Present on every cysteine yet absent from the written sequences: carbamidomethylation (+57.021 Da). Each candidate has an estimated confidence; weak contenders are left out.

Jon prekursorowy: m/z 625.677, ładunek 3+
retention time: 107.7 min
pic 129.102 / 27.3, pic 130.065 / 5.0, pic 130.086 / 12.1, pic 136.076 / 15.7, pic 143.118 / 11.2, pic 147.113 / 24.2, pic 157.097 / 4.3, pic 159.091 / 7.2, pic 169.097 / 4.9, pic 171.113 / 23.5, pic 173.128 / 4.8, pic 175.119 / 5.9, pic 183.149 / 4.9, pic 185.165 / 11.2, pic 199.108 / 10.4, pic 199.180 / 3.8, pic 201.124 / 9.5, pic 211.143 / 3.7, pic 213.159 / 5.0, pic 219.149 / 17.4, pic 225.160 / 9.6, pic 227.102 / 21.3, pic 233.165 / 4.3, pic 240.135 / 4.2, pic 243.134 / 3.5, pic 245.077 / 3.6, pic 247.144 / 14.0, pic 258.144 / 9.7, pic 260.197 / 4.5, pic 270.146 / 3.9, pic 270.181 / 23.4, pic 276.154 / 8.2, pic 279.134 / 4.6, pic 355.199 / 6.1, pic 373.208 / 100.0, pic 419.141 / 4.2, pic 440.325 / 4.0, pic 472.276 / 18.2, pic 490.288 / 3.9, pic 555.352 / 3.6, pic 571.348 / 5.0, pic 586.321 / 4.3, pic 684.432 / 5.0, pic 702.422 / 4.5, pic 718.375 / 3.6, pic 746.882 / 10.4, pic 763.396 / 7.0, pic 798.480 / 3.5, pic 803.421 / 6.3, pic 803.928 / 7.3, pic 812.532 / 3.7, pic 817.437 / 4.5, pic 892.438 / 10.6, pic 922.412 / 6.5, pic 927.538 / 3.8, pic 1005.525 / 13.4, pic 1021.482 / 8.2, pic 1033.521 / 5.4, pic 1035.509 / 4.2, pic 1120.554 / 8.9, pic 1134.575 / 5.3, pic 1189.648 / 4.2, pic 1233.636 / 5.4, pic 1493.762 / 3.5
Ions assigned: 147.11: y1 +K | 276.15: y2 +E | 373.21: y3 +P | 472.28: y4 +V | 571.35: y5 +V | 684.43: y6 +L | 812.53: y7 +K | 1189.65: y10 +DFD | 746.88: y13²⁺ +SSE | 803.42: y14²⁺ +L | 171.11: b2 +LG | 270.18: b3 +V | 129.10: y1-H2O | 130.09: y1-NH3 | 258.14: y2-H2O | 355.20: y3-H2O | 586.32: y10-H2O²⁺ | 143.12: a2 | 157.10: internal-GV | 173.13: internal-LS-CO | 185.17: internal-VL-CO | 199.11: internal-PE-CO | 201.12: internal-LS | 213.16: internal-VL | 227.10: internal-PE | 245.08: internal-ED | 419.14: internal-SSED | 440.33: internal-KLVV | 803.93: y14²⁺ 13C
Proposed sequence: LGVLSSEDFDKLVVPEK, almost certain
PTMs: none; Formula: C85H139N19O28; Cleavages seen: 11 of 16

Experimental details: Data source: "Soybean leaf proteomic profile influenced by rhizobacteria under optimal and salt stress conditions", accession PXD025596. The sample material stems from Glycine max. Soybean seeds were inoculated with the rhizobacteria Rhizobium sp. SL42, Hydrogenophaga sp. SL48, or both, with or without Bradyrhizobium japonicum, and grown under optimal or 150 mM NaCl conditions. Leaf proteomes were compared between inoculated and control plants to study growth promotion and salt stress responses. Conditions of this sample: material: leaf; setting: growth chamber, vermiculite; time: 28 days after planting. Digestion protease: trypsin. The experiment used Q Exactive HF as its mass spectrometer.